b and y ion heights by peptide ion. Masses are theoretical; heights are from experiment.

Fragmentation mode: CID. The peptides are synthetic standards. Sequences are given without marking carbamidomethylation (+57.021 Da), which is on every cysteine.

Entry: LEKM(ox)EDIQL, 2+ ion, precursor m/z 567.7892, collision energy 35
    243.134, 19 [b2]
    260.160, 14 [y2]
    371.229, 1 [b3]
    373.245, 4 [y3]
    381.671, 1 [b6²⁺]
    438.213, 9 [b7²⁺]
    446.726, 12 [y7²⁺]
    488.271, 20 [y4]
    502.242, 100 [b8²⁺]
    511.247, 6 [y8²⁺]
    518.264, 2 [b4]
    617.314, 1 [y5]
    647.307, 8 [b5]
    762.334, 12 [b6]
    764.349, 2 [y6]
    875.418, 43 [b7]
    892.444, 19 [y7]
    1003.477, 5 [b8]
    1021.487, 2 [y8]

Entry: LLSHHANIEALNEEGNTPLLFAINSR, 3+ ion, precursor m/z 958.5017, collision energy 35
    314.207, 1 [b3]
    330.185, 1 [b6²⁺]
    354.195, 1 [y6²⁺]
    376.194, 10 [y3]
    387.206, 1 [b7²⁺]
    451.266, 1 [b4]
    489.278, 9 [y4]
    508.270, 1 [b9²⁺]
    515.806, 5 [y9²⁺]
    543.788, 5 [b10²⁺]
    560.315, 26 [y5]
    566.330, 2 [y10²⁺]
    588.325, 1 [b5]
    600.330, 6 [b11²⁺]
    623.351, 1 [y11²⁺]
    651.862, 1 [y12²⁺]
    657.352, 8 [b12²⁺]
    659.362, 1 [b6]
    707.383, 30 [y6]
    721.873, 19 [b13²⁺]
    773.405, 3 [b7]
    780.904, 1 [y14²⁺]
    786.394, 30 [b14²⁺]
    814.905, 15 [b15²⁺]
    820.468, 16 [y7]
    837.926, 4 [y15²⁺]
    871.926, 31 [b16²⁺]
    886.489, 8 [b8]
    894.468, 2 [y16²⁺]
    922.450, 100 [b17²⁺]
    929.987, 2 [y17²⁺]
    933.552, 5 [y8]
    994.508, 1 [y18²⁺]
    1015.532, 6 [b9]
    1030.604, 74 [y9]
    1084.061, 40 [b20²⁺]
    1086.569, 8 [b10]
    1108.071, 1 [y20²⁺]
    1131.652, 12 [y10]
    1143.590, 1 [y21²⁺]
    1157.595, 43 [b21²⁺]
    1193.114, 20 [b22²⁺]
    1199.653, 10 [b11]
    1212.119, 1 [y22²⁺]
    1245.695, 5 [y11]
    1302.716, 11 [y12]
    1306.677, 6 [b24²⁺]
    1313.696, 4 [b12]
    1380.707, 1 [y25²⁺]
    1431.759, 4 [y13]
    1442.739, 3 [b13]
    1560.802, 1 [y14]
    1571.781, 3 [b14]
    1628.803, 2 [b15]
    1674.845, 1 [y15]
    1742.846, 1 [b16]
    1787.929, 1 [y16]
    1843.893, 1 [b17]
    1858.966, 1 [y17]

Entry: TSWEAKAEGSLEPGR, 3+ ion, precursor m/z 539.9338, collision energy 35
    165.100, 1 [y3²⁺]
    175.119, 1 [y1]
    189.087, 6 [b2]
    232.140, 1 [y2]
    286.164, 3 [y5²⁺]
    329.193, 26 [y3]
    358.190, 3 [y7²⁺]
    375.166, 1 [b3]
    387.693, 1 [b7²⁺]
    422.712, 2 [y8²⁺]
    452.214, 4 [b8²⁺]
    458.230, 25 [y9²⁺]
    458.236, 25 [y4]
    480.725, 2 [b9²⁺]
    504.209, 5 [b4]
    522.278, 8 [y10²⁺]
    524.241, 5 [b10²⁺]
    557.796, 15 [y11²⁺]
    571.320, 6 [y5]
    575.246, 3 [b5]
    580.783, 10 [b11²⁺]
    622.318, 25 [y12²⁺]
    645.304, 17 [b12²⁺]
    658.352, 2 [y6]
    703.341, 1 [b6]
    715.357, 100 [y13²⁺]
    715.373, 100 [y7]
    758.873, 3 [y14²⁺]
    774.378, 1 [b7]
    844.416, 1 [y8]
    903.421, 3 [b8]
    915.453, 1 [y9]
    960.442, 1 [b9]
    1043.548, 1 [y10]
    1047.474, 3 [b10]
    1160.558, 1 [b11]
    1289.601, 1 [b12]

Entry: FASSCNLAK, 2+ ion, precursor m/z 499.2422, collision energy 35
    147.113, 1 [y1]
    218.150, 3 [y2]
    219.113, 27 [b2]
    306.145, 5 [b3]
    331.234, 1 [y3]
    390.189, 7 [y7²⁺]
    393.177, 1 [b4]
    425.708, 1 [y8²⁺]
    445.277, 1 [y4]
    553.208, 1 [b5]
    605.308, 7 [y5]
    667.250, 1 [b6]
    692.340, 12 [y6]
    779.372, 100 [y7]
    780.334, 40 [b7]
    850.409, 6 [y8]
    851.372, 6 [b8]

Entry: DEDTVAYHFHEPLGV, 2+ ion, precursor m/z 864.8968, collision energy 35
    245.077, 1 [b2]
    288.192, 3 [y3]
    360.104, 4 [b3]
    385.245, 52 [y4]
    399.711, 1 [y7²⁺]
    461.151, 8 [b4]
    466.193, 1 [b8²⁺]
    514.287, 14 [y5]
    549.772, 1 [y9²⁺]
    560.220, 5 [b5]
    585.291, 7 [y10²⁺]
    608.257, 4 [b10²⁺]
    631.257, 12 [b6]
    634.825, 5 [y11²⁺]
    651.346, 15 [y6]
    672.778, 24 [b11²⁺]
    685.349, 36 [y12²⁺]
    721.305, 33 [b12²⁺]
    742.862, 14 [y13²⁺]
    777.847, 64 [b13²⁺]
    794.320, 10 [b7]
    798.414, 27 [y7]
    806.357, 70 [b14²⁺]
    807.383, 28 [y14²⁺]
    931.379, 19 [b8]
    935.473, 38 [y8]
    1078.448, 13 [b9]
    1098.537, 32 [y9]
    1169.574, 54 [y10]
    1215.506, 28 [b10]
    1268.642, 7 [y11]
    1344.549, 100 [b11]
    1369.690, 2 [y12]
    1441.602, 1 [b12]
    1484.717, 1 [y13]

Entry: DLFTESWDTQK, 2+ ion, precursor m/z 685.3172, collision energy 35
    229.118, 11 [b2]
    275.171, 3 [y2]
    339.166, 1 [y5²⁺]
    376.187, 35 [b3]
    376.219, 35 [y3]
    447.204, 1 [y7²⁺]
    477.234, 20 [b4]
    491.246, 33 [y4]
    571.262, 100 [y9²⁺]
    606.277, 23 [b5]
    627.804, 13 [y10²⁺]
    677.325, 36 [y5]
    693.309, 4 [b6]
    764.357, 74 [y6]
    879.388, 12 [b7]
    893.400, 42 [y7]
    994.415, 91 [b8]
    994.448, 91 [y8]
    1095.463, 7 [b9]
    1141.516, 29 [y9]
    1223.521, 12 [b10]

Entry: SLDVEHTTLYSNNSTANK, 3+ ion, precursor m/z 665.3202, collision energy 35
    201.123, 4 [b2]
    217.124, 1 [y4²⁺]
    260.640, 1 [y5²⁺]
    261.156, 7 [y2]
    316.150, 8 [b3]
    332.193, 6 [y3]
    341.164, 1 [b6²⁺]
    374.683, 2 [y7²⁺]
    391.688, 1 [b7²⁺]
    415.219, 3 [b4]
    418.199, 13 [y8²⁺]
    433.241, 16 [y4]
    442.211, 3 [b8²⁺]
    498.753, 14 [b9²⁺]
    499.731, 47 [y9²⁺]
    520.273, 24 [y5]
    544.261, 5 [b5]
    556.273, 7 [y10²⁺]
    580.285, 20 [b10²⁺]
    606.796, 4 [y11²⁺]
    623.801, 18 [b11²⁺]
    634.315, 21 [y6]
    657.320, 7 [y12²⁺]
    680.823, 8 [b12²⁺]
    681.320, 8 [b6]
    725.850, 2 [y13²⁺]
    737.844, 23 [b13²⁺]
    748.358, 24 [y7]
    781.360, 20 [b14²⁺]
    782.368, 8 [b7]
    790.371, 9 [y14²⁺]
    831.884, 8 [b15²⁺]
    835.390, 51 [y8]
    839.905, 14 [y15²⁺]
    867.402, 11 [b16²⁺]
    883.416, 12 [b8]
    897.419, 100 [y16²⁺]
    924.424, 22 [b17²⁺]
    953.961, 1 [y17²⁺]
    996.500, 35 [b9]
    998.454, 31 [y9]
    1111.538, 2 [y10]
    1159.563, 14 [b10]
    1212.585, 1 [y11]
    1246.595, 2 [b11]
    1313.633, 1 [y12]
    1360.638, 1 [b12]
    1474.681, 1 [b13]